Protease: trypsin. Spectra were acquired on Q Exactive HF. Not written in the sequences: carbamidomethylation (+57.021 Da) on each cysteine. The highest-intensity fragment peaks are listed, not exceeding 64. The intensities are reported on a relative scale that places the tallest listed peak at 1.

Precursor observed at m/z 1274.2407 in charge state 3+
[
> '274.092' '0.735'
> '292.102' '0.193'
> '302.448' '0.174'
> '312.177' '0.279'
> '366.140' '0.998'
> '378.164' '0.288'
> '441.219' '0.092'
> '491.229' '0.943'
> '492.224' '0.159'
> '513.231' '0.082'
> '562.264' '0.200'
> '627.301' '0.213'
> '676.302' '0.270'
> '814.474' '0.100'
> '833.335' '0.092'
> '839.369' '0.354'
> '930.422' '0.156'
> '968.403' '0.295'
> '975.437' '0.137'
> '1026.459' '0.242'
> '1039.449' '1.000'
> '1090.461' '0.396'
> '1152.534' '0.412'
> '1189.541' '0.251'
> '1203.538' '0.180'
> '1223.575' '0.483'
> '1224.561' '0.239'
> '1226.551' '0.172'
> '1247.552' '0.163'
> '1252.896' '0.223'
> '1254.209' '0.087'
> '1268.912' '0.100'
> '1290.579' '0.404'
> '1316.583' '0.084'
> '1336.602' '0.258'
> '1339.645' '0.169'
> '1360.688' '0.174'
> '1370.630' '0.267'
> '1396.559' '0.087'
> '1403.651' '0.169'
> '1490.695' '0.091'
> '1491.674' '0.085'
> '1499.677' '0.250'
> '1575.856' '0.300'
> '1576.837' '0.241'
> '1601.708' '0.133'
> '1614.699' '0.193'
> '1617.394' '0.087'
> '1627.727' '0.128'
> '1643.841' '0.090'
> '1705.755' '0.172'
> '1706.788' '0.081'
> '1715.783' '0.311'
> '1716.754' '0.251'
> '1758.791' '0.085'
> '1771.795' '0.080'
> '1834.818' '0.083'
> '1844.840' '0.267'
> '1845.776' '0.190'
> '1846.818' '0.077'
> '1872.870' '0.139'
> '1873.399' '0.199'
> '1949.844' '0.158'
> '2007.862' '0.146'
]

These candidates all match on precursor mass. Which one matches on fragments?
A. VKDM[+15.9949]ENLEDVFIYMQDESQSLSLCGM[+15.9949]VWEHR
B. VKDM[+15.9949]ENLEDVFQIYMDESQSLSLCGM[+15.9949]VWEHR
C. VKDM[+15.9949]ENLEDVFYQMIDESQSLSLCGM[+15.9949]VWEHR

C
b and y ion matches: 18 for A, 17 for B and 20 for C.

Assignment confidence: 0.99
Fragment matches:
  312.177 y2+
  441.219 y3+
  627.301 y4+
  930.422 y7+
  1203.538 y9+
  1290.579 y10+
  1403.651 y11+
  1490.695 y12+
  1705.755 y14+
  1834.818 y15+
  1949.844 y16+
  1316.583 y21++
  1601.708 y26++
  975.437 b8+
  1090.461 b9+
  1189.541 b10+
  1336.602 b11+
  1499.677 b12+
  1627.727 b13+
  1758.791 b14+
  1026.459 y8-CH4SO+
  1252.896 prec-CH4SO+++